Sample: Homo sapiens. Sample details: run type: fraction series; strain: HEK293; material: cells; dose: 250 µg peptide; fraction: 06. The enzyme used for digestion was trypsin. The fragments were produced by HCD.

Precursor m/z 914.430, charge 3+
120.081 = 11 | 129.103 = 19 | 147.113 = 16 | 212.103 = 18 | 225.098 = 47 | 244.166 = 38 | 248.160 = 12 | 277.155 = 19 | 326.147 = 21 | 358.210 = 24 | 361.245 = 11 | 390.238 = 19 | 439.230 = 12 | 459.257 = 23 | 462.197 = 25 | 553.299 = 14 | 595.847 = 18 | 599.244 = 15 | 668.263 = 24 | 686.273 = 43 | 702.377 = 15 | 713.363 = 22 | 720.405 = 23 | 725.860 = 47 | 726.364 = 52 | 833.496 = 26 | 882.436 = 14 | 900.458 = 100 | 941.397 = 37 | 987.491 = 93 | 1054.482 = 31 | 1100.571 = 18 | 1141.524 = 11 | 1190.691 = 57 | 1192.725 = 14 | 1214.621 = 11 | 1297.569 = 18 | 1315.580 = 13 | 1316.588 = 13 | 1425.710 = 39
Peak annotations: [(147.113, "y1"), (244.166, "y2"), (459.257, "y4"), (900.458, "y8"), (987.491, "y9"), (1100.571, "y10"), (1214.621, "y11"), (1425.710, "y13"), (713.363, "y13 2+"), (225.098, "b2"), (599.244, "b6"), (686.273, "b7"), (941.397, "b10"), (1054.482, "b11"), (1141.524, "b12"), (1315.580, "b14"), (129.103, "y1-H2O"), (668.263, "b7-H2O"), (462.197, "b10-H2O 2+"), (212.103, "int. PN"), (326.147, "int. PNN"), (439.230, "int. PNNL"), (1316.588, "b14 isotope")]
Peptide matches:
  SHSESASPSALSSSPNNLSPTGWSQPK as its M+1 isotope (prob. 0.90)
Mods: none | Formula: C115H178N34O44 | Calculated monoisotopic mass: 2739.2736 Da | Matched intensity: 64% | Bonds covered: 14 of 26 | Protein: RAF proto-oncogene serine/threonine-protein kinase (RAF1, P04049)